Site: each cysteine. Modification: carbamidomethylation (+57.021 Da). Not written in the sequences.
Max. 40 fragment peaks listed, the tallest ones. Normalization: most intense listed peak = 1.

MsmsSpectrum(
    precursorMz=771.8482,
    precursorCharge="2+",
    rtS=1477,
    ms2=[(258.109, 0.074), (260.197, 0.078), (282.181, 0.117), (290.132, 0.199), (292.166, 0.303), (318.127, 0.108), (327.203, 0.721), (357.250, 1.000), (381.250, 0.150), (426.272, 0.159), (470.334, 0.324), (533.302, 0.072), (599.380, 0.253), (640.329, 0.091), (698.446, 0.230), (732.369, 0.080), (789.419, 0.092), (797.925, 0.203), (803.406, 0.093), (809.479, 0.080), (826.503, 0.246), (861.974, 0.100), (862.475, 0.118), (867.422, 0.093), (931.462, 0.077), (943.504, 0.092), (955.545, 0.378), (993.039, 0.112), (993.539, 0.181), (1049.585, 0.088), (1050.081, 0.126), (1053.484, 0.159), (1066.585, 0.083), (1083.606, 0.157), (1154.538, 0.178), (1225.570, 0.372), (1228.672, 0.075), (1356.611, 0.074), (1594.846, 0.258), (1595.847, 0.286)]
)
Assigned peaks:
  867.422 y7
  1053.484 y9 +GE
  1154.538 y10 +T
  1225.570 y11 +A
  1356.611 y12 +M
  318.127 b2 +WM
  290.132 a2
Proposed peptide: WMATGESDELFTR
P(correct): 90%
Alternative assignments: nothing close
Mods: none
Monoisotopic mass: 1541.6820 Da
Cleavages seen: 5 of 12
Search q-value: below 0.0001
Neutral mass: 1541.682 Da
Residues whose order the peaks leave open: G5-E6, S7-R13
Another precursor seems to contribute: VNIVYKPATGNAQEQVELPLK (3+), giving y2 260.197, b3 327.203, y3 357.250, b4 426.272, y4 470.334, y5 599.380, y6 698.446, y7 826.503, y8 955.545, y9 1083.606, b12 1228.672, y15 1594.846

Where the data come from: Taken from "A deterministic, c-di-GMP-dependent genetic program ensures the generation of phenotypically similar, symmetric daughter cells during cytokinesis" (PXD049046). The sample was taken from Myxococcus xanthus. Sample conditions: material: cells; treatment: biotin 100 µM and cephalexin 35 µg/ml; time: 4 h; medium: 1% CTT liquid medium; extract: streptavidin enrichment of biotinylated proteins, on-bead tryptic digest. Enzyme used for proteolysis: trypsin. Instrument: Orbitrap Exploris 480, HCD.